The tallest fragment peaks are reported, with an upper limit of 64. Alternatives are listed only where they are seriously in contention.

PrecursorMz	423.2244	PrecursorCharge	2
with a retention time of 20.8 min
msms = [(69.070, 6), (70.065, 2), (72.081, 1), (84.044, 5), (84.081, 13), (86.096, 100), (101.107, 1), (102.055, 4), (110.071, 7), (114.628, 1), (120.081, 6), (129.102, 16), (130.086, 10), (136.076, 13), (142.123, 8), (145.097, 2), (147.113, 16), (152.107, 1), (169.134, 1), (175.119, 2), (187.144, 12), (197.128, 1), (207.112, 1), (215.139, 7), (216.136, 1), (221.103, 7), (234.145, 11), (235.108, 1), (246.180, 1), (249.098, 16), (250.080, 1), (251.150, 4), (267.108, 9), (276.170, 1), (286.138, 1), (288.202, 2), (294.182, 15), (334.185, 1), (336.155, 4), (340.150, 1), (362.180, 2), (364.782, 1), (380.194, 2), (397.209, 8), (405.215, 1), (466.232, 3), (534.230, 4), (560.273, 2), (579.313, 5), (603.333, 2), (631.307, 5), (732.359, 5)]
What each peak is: {"86.096": "imm(L/I)", "129.102": "y1-18", "147.113": "y1", "136.076": "imm(Y)", "84.081": "imm(K-17)", "187.144": "a2", "234.145": "y2", "130.086": "y1-17", "397.209": "y3", "215.139": "b2", "631.307": "y5", "732.359": "y6", "336.155": "internal-TAY", "560.273": "y4", "207.112": "internal-AY-28", "235.108": "internal-AY", "101.107": "imm(K)", "216.136": "y2-18", "197.128": "b2-18"}
Peptide matches:
1. ITAYYSK	99%
Modifications: none
Molecular formula: C40H60N8O12
Mass error: +1.4 ppm
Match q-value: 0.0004
Order taken from the database: none

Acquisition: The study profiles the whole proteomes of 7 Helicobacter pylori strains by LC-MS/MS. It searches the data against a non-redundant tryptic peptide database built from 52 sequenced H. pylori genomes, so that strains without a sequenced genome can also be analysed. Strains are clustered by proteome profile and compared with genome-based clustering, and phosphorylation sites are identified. Enzymatic digestion was performed using trypsin.